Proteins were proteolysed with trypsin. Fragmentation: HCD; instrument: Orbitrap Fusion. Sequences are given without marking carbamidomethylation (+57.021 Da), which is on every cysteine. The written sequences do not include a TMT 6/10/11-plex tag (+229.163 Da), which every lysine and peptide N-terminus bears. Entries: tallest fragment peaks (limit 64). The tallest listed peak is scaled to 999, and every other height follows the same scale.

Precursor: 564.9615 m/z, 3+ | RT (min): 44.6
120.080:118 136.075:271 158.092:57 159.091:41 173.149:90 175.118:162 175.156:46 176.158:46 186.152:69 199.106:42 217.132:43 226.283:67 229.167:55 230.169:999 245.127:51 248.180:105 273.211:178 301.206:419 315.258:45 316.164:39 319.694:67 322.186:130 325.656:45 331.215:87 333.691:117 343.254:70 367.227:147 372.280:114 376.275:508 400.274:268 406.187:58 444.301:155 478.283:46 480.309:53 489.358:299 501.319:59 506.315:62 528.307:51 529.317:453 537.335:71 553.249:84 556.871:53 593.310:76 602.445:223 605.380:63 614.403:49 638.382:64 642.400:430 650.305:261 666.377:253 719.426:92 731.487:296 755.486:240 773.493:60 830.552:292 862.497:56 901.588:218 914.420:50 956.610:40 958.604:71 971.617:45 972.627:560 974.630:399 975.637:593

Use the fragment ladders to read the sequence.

The precursor ion at m/z 564.9615 carries charge 3+, so its neutral mass is 1691.863 Da.

Beginning at water plus a proton (19.018), read the y ions from the C-terminus:
y1 175.118: +156.100 = R
y3 406.187: +231.069 = tentatively A + C(+57.02), order unknown
y4 553.249: +147.062 = F
y5 650.305: +97.056 = P
y7 914.420: +264.115 = tentatively T + Y, order unknown
From the end of the y ladder to the whole peptide (MH+): 778.45 = an unassigned stretch

b-ion ladder, read starting at the N-terminus, from a single proton (1.007):
b1 367.227: +366.220 = H with the terminal +229.16
b2 480.309: +113.082 = L/I
b3 537.335: +57.026 = G
b4 666.377: +129.042 = E

Between the cleavages of b 666.377 and y 914.420, by the precursor mass: 113.08 = L/I

Combined: HLGEL<gap 264.115>PF<gap 231.069>R. These steps give only the mass of each gap. Each L may be isoleucine.

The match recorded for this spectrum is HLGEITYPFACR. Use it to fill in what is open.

264.115 Da is TY, whose residues add up to 264.111.
231.069 Da is AC(cam), whose residues add up to 231.068.
Total: 1691.866 Da calculated, 1691.863 Da from the precursor.

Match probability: 99%
Explained peaks: 120.080 -> immonium F, 136.075 -> immonium Y, 158.092 -> y1-NH3, 175.118 -> y1, 230.169 -> tag ion, 325.656 -> y5^2+, 333.691 -> b4^2+, 367.227 -> b1, 406.187 -> y3, 480.309 -> b2, 537.335 -> b3, 553.249 -> y4, 638.382 -> a4, 650.305 -> y5, 666.377 -> b4, 862.497 -> b6-H2O, 914.420 -> y7